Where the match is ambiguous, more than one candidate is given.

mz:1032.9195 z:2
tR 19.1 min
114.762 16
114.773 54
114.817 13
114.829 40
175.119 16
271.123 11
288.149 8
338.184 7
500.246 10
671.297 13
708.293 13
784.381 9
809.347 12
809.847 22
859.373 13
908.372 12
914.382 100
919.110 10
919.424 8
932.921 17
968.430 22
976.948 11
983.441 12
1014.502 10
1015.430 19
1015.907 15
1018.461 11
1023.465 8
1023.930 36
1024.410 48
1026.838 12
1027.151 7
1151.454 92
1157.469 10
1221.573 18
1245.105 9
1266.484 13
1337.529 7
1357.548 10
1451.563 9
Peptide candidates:
1. MRYYNADGGEAEMCGNGAR | probable
PTMs: none | Molecular formula: C82H125N27O30S3 | Calculated monoisotopic mass: 2063.8248 Da | Precursor mass error: -0.2 ppm | Explained intensity: 44% | Source protein: Diaminopimelate epimerase (dapF, B2ULA2) | Neutral mass: 2063.824 Da | Order not fixed by the main ion series: M1-R2, G8-E10, A11-E12, M13-A18
Annotation:
175.119 y1
271.123 b2-NH3
288.149 b2
708.293 y7
908.372 y9
914.382 b7
1024.410 prec-NH3(2+)
1151.454 y12
1157.469 b10
1266.484 y13
1337.529 y14
1357.548 b12
1451.563 y15

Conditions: The material is from Akkermansia muciniphila ATCC BAA-835. Conditions of this sample: strain: MucT (ATCC BAA-835); material: cells; medium: basal medium; treatment: vehicle control; time: 12 h. For digestion, trypsin was used. Spectra were recorded on Orbitrap Exploris 480 using HCD fragmentation.